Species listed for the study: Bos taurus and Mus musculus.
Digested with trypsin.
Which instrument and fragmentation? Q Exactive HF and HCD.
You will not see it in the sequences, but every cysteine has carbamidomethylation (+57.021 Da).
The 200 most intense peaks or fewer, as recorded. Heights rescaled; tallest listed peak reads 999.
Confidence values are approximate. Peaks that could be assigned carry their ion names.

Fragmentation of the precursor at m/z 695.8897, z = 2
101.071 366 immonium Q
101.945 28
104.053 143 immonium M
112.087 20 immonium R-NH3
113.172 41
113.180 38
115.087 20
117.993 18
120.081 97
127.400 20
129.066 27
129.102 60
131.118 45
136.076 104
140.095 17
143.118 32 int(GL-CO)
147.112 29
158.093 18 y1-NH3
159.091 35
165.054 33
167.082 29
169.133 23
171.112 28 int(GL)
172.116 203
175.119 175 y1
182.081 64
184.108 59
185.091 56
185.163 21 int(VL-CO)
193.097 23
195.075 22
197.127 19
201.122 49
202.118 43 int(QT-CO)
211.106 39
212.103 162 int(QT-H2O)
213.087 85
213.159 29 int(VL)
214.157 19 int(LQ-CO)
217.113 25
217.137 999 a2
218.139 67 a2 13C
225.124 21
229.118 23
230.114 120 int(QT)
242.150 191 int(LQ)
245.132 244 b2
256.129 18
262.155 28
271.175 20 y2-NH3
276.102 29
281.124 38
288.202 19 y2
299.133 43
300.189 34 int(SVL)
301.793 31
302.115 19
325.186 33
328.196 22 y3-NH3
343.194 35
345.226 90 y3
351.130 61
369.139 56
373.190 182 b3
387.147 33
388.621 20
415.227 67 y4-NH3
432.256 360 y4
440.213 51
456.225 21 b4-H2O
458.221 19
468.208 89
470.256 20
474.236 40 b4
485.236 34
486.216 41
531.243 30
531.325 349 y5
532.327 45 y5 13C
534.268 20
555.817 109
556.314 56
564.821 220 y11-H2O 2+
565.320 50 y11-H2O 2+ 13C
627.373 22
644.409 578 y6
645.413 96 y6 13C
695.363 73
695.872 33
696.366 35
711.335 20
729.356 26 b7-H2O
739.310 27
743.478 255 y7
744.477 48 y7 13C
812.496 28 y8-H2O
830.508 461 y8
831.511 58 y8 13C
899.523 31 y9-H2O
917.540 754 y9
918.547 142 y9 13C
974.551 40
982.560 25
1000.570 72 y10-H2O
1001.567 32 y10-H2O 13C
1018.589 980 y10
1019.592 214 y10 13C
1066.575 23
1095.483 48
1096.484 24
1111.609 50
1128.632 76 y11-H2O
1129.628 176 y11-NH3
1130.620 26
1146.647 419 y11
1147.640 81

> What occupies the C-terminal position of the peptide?
R, arginine.

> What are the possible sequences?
{"MLQTSSVLVSGLR": 0.99}

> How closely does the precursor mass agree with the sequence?
The calculated m/z comes out at 695.8898, for an error of -0.1 ppm.